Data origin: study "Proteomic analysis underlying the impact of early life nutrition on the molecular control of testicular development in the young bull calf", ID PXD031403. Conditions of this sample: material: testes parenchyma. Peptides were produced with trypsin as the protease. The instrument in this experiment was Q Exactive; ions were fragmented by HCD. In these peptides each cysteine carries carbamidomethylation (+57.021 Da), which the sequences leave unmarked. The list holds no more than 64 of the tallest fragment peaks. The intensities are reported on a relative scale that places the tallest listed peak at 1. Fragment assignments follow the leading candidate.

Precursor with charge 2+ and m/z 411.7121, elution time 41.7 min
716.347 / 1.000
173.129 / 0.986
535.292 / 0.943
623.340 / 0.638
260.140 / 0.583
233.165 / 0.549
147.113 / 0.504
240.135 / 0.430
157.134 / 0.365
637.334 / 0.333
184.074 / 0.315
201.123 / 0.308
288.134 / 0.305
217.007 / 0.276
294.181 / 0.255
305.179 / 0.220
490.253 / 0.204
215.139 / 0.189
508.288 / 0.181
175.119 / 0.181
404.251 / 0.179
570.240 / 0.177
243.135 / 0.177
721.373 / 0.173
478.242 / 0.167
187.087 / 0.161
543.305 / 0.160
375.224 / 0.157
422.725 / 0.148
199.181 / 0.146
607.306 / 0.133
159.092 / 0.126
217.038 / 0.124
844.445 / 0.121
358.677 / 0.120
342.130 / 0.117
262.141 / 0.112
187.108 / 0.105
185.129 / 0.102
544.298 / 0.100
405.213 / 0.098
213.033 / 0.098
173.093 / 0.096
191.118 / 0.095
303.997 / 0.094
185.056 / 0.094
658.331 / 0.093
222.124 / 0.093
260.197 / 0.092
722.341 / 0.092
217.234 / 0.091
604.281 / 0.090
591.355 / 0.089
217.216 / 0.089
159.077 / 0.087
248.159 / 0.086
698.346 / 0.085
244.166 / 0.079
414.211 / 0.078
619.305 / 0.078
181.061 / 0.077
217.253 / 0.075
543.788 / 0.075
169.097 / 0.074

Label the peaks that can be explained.
147.113 = y1 +K; 248.159 = y2 +T; 305.179 = y3 +G; 404.251 = y4 +V; 535.292 = y5 +M; 721.373 = y6 +W; 288.134 = b2 +TW; 260.140 = a2; 159.092 = imm W

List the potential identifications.
TWMVGTK
ID confidence: 99%
Likely co-fragmented peptide: FIEKPEDLDK, charge 3, m/z 411.88; its peaks: 262.141 = y2; 375.224 = y3; 490.253 = y4; 716.347 = y6; 844.445 = y7